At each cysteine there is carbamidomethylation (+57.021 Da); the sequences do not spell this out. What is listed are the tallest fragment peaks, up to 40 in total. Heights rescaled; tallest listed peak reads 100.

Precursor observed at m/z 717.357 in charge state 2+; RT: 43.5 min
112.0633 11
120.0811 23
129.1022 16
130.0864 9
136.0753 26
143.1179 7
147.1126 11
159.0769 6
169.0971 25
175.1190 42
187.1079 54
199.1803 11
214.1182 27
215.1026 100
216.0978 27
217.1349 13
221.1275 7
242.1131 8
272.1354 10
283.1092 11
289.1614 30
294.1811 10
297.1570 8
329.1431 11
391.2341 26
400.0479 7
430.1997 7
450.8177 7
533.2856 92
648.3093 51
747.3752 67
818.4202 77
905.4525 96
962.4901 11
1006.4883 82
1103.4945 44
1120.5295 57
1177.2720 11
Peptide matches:
  VDVNTSAVDMINR 0.99
Modifications: none
Elemental formula: C58H100N18O22S
Monoisotopic mass: 1432.6980 Da
Source protein: Uncharacterized protein (TPE_2740, S5ZR98)
Residues: 214-226
Observed mass: 1432.699 Da
Order not fixed by the main ion series: V1-D2, M10-I11
Matched peaks: 159.0769 [int SA] | 175.1190 [y1] | 187.1079 [a2] | 214.1182 [int VN] | 215.1026 [b2] | 216.0978 [int NT] | 272.1354 [y2-NH3] | 289.1614 [y2] | 329.1431 [int DVN] | 533.2856 [y4] | 648.3093 [y5] | 747.3752 [y6] | 818.4202 [y7] | 905.4525 [y8] | 1006.4883 [y9] | 1103.4945 [y10-NH3] | 1120.5295 [y10]

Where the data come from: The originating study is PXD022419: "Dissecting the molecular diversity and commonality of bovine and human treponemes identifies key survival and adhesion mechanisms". Experimental condition: organism: Treponema pedis; material: cell pellet. Digestion of the proteins employed trypsin. Spectrometer: Q Exactive.